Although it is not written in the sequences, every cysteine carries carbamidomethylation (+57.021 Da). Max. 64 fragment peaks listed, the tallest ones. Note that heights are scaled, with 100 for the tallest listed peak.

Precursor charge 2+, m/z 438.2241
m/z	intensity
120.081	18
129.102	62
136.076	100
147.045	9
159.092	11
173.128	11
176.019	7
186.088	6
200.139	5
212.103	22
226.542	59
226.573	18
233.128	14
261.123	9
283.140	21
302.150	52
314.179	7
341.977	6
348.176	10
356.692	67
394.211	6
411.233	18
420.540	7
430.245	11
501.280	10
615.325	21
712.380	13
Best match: YPNAKPW 0.99
Molecular formula: C43H58N10O10; Calculated monoisotopic mass: 874.4337 Da; Matched intensity: 66%; Bond coverage: 5 of 6; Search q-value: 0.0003; Source protein: Peptidase S8 (CBS1_04240, A0ABX5QRB4)
Assigned peaks:
120.081	18	unassigned
129.102	62	unassigned
136.076	100	imm Y
147.045	9	unassigned
159.092	11	imm W
173.128	11	unassigned
176.019	7	unassigned
186.088	6	internal NA
200.139	5	internal AK
212.103	22	internal PN
226.542	59	unassigned
226.573	18	unassigned
233.128	14	a2
261.123	9	b2
283.140	21	internal PNA
302.150	52	y2
314.179	7	internal NAK
341.977	6	unassigned
348.176	10	y6-NH3++
356.692	67	y6++
394.211	6	unassigned
411.233	18	internal PNAK
420.540	7	unassigned
430.245	11	y3
501.280	10	y4
615.325	21	y5
712.380	13	y6

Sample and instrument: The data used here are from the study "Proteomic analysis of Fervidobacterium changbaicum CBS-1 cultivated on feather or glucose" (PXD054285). Taxonomy: Fervidobacterium changbaicum. Sample conditions: strain: CBS-1; genome: CP026721. Protease used: trypsin. Note that the instrument was Orbitrap Exploris 480.